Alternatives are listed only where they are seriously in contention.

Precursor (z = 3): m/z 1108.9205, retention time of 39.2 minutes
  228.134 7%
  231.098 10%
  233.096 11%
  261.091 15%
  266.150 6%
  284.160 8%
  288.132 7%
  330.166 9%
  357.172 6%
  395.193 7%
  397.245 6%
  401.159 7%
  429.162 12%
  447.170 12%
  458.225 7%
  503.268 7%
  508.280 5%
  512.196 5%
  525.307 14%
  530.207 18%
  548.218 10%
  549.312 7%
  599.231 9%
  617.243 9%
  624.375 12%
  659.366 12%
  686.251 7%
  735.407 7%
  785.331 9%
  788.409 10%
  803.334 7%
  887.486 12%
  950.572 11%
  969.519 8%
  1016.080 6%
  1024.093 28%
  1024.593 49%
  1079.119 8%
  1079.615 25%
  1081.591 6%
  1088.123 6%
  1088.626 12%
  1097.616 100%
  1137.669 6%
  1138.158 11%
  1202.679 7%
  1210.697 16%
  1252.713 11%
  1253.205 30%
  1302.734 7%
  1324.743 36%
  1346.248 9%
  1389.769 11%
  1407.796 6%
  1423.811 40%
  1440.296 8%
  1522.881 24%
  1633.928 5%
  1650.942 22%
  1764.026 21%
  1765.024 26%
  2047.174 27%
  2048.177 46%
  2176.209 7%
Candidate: EMWTSSVTEVQPSVLQVVNLPIVERPVC[Carbamidomethyl]K
Confidence in the match: high, 99%
Mass error: +4.2 ppm
Share of listed intensity explained: 76%
Bond coverage: 16 of 28
Precursor neutral mass: 3323.740 Da
Order not fixed by the main ion series: E1-M2, S5-V10, P12-V14, P21-I22, P26-K29
Fragment assignments:
internal VQ	228.134
internal TE	231.098
a2	233.096
b2	261.091
internal PSV-H2O	266.150
internal PSV	284.160
internal VTE	330.166
internal PSVL	397.245
b3-H2O	429.162
b3	447.170
internal TEVQ	458.225
y4	503.268
internal PSVLQ	525.307
b4-H2O	530.207
b4	548.218
y9 2+	549.312
b5-H2O	617.243
internal PSVLQV	624.375
y5	659.366
y6	788.409
b7-H2O	803.334
y7	887.486
y18 2+	1024.093
y18 2+ isotope	1024.593
y19-H2O 2+	1079.119
y9-H2O	1079.615
y19 2+	1088.123
y19 2+ isotope	1088.626
y9	1097.616
y10	1210.697
y11	1324.743
y12	1423.811
y13	1522.881
y14	1650.942
y15	1764.026
y15 isotope	1765.024
y18	2047.174
y18 isotope	2048.177

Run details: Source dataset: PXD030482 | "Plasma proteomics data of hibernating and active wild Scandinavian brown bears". The sample originates from Ursus arctos arctos. Plasma proteomics of wild subadult Scandinavian brown bears sampled during hibernation (winter) and in the active state (summer). Paired winter and summer samples from the same bears allow identification of proteins linked to hibernation physiology. Recorded for this sample: material: blood plasma (EDTA); extract: 50K MWCO filter permeate. Digest: trypsin. Peptides were fragmented with HCD and the spectra were recorded on Q Exactive HF.